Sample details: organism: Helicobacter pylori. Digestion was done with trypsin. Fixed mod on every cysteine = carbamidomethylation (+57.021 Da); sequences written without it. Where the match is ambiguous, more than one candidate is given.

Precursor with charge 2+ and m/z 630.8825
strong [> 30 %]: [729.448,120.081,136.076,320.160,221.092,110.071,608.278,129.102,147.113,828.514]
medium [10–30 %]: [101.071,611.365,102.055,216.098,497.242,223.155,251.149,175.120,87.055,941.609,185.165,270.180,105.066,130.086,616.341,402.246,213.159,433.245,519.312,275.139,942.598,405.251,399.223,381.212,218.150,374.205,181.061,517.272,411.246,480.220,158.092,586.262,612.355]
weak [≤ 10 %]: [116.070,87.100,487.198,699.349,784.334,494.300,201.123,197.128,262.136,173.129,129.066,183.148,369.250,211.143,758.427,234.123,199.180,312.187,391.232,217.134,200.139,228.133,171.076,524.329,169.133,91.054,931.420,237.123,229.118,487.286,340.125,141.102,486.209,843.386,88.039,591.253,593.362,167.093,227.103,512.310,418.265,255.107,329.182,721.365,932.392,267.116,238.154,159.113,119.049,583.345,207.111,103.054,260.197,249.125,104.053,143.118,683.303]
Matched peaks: 129.102 y1-H2O, 130.086 y1-NH3, 136.076 Y immonium, 147.113 y1, 200.139 y2-H2O, 201.123 y2-NH3, 218.150 y2, 221.092 b2, 270.180 GVL internal, 320.160 b3, 369.250 GVLV internal, 399.223 PITS internal, 405.251 a4, 418.265 y4, 433.245 b4, 512.310 PITSI internal, 519.312 y5, 583.345 PITSIA internal, 729.448 y7, 828.514 y8, 941.609 y9
Interpretation: YGVLVPITSIAK
Confidence in the match: confident
Next best: none
PTMs: none
Precursor error: +1.2 ppm
Share of listed intensity explained: 40%
Backbone bonds with an ion: 8 of 11
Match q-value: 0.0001
Order not shown by the fragments: Y1-G2, P6-I7, S9-I10